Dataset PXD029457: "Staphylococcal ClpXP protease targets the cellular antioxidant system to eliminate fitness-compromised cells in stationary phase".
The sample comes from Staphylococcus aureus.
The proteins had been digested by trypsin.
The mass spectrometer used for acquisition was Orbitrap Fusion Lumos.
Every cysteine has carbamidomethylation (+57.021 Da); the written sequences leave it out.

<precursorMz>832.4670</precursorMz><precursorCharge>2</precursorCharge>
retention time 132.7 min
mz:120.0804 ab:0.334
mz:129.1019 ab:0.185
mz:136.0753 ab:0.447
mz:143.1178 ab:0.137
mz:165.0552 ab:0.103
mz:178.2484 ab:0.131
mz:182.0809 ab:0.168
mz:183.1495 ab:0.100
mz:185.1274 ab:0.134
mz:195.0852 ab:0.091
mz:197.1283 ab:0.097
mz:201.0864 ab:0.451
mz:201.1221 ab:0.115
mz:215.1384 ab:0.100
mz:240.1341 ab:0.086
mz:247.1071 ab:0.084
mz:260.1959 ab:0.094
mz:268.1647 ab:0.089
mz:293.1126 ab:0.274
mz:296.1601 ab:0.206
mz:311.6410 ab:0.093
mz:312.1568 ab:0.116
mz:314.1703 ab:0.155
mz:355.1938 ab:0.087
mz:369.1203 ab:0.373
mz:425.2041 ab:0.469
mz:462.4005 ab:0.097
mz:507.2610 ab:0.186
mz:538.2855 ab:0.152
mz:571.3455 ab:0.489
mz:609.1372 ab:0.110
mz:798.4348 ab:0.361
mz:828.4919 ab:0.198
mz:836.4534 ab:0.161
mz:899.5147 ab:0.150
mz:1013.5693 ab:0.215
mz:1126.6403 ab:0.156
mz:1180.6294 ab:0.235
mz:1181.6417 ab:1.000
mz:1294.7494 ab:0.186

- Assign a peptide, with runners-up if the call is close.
  (-17.03)-QIAELLNAGSLPVDLK, 0.99

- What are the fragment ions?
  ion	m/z
y1-H2O	129.1019
a2	197.1283
y2	260.1959
a3	268.1647
b3	296.1601
int(PVD)	312.1568
int(IAE)	314.1703
b4	425.2041
b5	538.2855
y5	571.3455
y8	828.4919
b8	836.4534
y9	899.5147
y10	1013.5693
y11	1126.6403

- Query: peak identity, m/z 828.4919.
  Assignment for m/z 828.4919: y8, i.e. the last 8 residues (GSLPVDLK), charge 1+.

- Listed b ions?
  b3, b4, b5 and b8.

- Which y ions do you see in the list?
  y2, y5, y8, y9, y10 and y11.

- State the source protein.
  Multifunctional fusion protein (secD, A0A8G2HXI3), residues 228 to 243; the same sequence is also encoded elsewhere (other genes: 5).